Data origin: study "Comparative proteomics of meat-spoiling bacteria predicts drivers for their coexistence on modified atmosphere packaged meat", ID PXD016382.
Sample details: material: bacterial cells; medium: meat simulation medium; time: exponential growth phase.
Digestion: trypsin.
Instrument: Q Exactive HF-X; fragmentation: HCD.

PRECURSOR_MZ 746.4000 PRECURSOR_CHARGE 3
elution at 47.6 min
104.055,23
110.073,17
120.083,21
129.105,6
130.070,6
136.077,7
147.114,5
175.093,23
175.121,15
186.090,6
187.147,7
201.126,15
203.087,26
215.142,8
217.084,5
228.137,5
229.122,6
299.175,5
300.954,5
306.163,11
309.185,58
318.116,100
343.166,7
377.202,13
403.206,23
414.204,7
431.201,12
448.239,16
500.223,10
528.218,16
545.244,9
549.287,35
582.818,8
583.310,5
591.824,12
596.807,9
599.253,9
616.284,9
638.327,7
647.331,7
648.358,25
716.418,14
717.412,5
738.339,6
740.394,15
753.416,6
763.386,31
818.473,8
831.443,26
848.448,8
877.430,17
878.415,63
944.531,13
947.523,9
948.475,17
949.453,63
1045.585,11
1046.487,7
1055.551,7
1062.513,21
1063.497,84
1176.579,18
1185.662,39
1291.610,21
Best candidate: DEDNKLQLVHTLN[+0.9840]GSGLAVGR (90%)
Formula: C94H157N29O34
Share of listed intensity explained: 16%
Observed mass: 2236.178 Da
Ions assigned:
104.055,23 ?
110.073,17 immonium H
120.083,21 ?
129.105,6 ?
130.070,6 ?
136.077,7 ?
147.114,5 ?
175.093,23 ?
175.121,15 y1
186.090,6 ?
187.147,7 ?
201.126,15 ?
203.087,26 ?
215.142,8 ?
217.084,5 a2
228.137,5 ?
229.122,6 ?
299.175,5 ?
300.954,5 ?
306.163,11 ?
309.185,58 ?
318.116,100 ?
343.166,7 ?
377.202,13 ?
403.206,23 ?
414.204,7 ?
431.201,12 ?
448.239,16 ?
500.223,10 ?
528.218,16 ?
545.244,9 ?
549.287,35 ?
582.818,8 y12-H2O²⁺
583.310,5 y12-NH3²⁺
591.824,12 y12²⁺
596.807,9 b10²⁺
599.253,9 ?
616.284,9 ?
638.327,7 b11-H2O²⁺
647.331,7 b11²⁺
648.358,25 ?
716.418,14 y8
717.412,5 ?
738.339,6 ?
740.394,15 precursor-H2O³⁺
753.416,6 y15-NH3²⁺
763.386,31 ?
818.473,8 y16²⁺
831.443,26 y9
848.448,8 ?
877.430,17 ?
878.415,63 ?
944.531,13 y10
947.523,9 ?
948.475,17 ?
949.453,63 ?
1045.585,11 y11
1046.487,7 ?
1055.551,7 b9
1062.513,21 ?
1063.497,84 ?
1176.579,18 ?
1185.662,39 ?
1291.610,21 ?